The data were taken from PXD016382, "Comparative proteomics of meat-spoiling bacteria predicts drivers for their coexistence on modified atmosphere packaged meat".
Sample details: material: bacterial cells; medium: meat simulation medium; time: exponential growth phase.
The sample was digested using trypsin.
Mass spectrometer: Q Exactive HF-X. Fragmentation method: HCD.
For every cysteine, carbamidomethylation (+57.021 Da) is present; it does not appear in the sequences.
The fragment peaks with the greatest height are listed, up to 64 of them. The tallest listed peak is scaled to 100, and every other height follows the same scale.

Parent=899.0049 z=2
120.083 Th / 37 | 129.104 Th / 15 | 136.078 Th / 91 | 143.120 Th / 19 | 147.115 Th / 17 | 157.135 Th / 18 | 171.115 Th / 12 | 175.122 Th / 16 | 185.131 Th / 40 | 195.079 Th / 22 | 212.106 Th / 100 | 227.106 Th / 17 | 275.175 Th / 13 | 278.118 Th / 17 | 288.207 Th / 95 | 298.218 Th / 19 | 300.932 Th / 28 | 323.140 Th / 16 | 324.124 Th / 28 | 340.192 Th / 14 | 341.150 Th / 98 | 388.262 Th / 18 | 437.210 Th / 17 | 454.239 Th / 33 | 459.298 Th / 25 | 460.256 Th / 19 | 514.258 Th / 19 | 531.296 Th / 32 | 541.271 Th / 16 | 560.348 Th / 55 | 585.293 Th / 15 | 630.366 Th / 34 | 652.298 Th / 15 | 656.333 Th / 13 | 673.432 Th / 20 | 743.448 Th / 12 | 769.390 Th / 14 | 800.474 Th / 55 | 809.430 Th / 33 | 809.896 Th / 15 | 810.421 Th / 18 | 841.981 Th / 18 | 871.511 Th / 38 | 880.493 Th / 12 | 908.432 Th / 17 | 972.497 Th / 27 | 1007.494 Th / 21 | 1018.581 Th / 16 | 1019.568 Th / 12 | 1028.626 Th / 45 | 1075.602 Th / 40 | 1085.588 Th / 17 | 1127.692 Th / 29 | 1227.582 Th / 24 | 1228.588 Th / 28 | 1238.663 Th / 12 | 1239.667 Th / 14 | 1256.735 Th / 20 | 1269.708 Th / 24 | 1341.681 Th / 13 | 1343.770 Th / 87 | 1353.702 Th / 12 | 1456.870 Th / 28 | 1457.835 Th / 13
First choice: NPEISEVNQLITALQK (prob. 99%)
Modified residues: none; Calculated mass: 1795.9680 Da; Precursor mass error: +15.2 ppm; Intensity explained: 41%; Source protein: GNAT family N-acetyltransferase (RAK27_13185, A0AAW9K1J9); Position in protein: 23-38; Organism: Carnobacterium maltaromaticum; Observed mass: 1795.995 Da
Peak labels: 129.10: y1-H2O; 147.12: y1; 195.08: b2-NH3; 212.11: b2; 275.18: y2; 323.14: b3-H2O; 324.12: b3-NH3; 340.19: int PEI; 341.15: b3; 388.26: y3; 437.21: b4-NH3; 454.24: b4; 459.30: y4; 541.27: b5; 560.35: y5; 652.30: b6-H2O; 673.43: y6; 769.39: b7; 841.98: y15++; 1028.63: y9; 1127.69: y10; 1256.74: y11; 1343.77: y12
Another precursor seems to contribute: KGIYEGMEVYGINYGFAGLVAGDIR (3+), giving 175.12: y1; 288.21: y2; 460.26: y4; 531.30: y5; 630.37: y6; 743.45: y7; 800.47: y8; 871.51: y9; 908.43: b8; 1007.49: b9; 1018.58: y10; 1075.60: y11; 1227.58: b11; 1238.66: y12